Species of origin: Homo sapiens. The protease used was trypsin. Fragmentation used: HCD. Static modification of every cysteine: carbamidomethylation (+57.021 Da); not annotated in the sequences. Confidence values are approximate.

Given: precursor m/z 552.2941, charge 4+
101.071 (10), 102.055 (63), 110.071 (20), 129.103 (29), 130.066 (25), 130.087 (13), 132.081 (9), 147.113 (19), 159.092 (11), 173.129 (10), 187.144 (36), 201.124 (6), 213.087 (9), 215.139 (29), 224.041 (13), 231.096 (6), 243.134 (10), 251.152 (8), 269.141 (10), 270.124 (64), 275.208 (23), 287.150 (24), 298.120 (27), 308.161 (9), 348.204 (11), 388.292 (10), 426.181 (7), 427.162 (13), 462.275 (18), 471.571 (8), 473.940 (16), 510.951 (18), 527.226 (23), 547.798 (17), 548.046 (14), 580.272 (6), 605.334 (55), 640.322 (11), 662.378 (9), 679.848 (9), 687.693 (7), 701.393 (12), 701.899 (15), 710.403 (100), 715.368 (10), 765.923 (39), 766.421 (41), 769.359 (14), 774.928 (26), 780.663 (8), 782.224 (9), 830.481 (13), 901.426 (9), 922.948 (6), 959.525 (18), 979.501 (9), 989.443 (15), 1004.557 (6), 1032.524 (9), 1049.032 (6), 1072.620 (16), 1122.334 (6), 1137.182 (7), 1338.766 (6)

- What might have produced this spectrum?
  QWETLEPLHLEAENQIKK [confident, 99%]

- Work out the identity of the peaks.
  147.11 is y1, 275.21 is y2, 388.29 is y3, 830.48 is y7, 959.53 is y8, 1072.62 is y9, 605.33 is y10^2, 710.40 is y12^2, 473.94 is y12^3, 774.93 is y13^2, 129.10 is y1-H2O, 130.09 is y1-NH3, 701.39 is y12-H2O^2, 701.90 is y12-NH3^2, 765.92 is y13-H2O^2, 766.42 is y13-NH3^2, 298.12 is b2-NH3, 426.18 is b3-H2O, 427.16 is b3-NH3, 527.23 is b4-H2O, 769.36 is b6-H2O, 979.50 is b8-H2O, 679.85 is b11-H2O^2, 715.37 is b12-H2O^2, 901.43 is b15-NH3^2, 101.07 is a1, 287.15 is a2, 547.80 is p-H2O^4, 548.05 is p-NH3^4, 187.14 is internal-TL-CO, 213.09 is internal-ET-H2O, 215.14 is internal-TL, 231.10 is internal-ET, 243.13 is internal-LE, 251.15 is internal-LH, 348.20 is internal-PLH, 102.06 is imm. E, 110.07 is imm. H, 159.09 is imm. W

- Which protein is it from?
  Nesprin-2 (SYNE2, Q8WXH0), residues 2712 to 2729.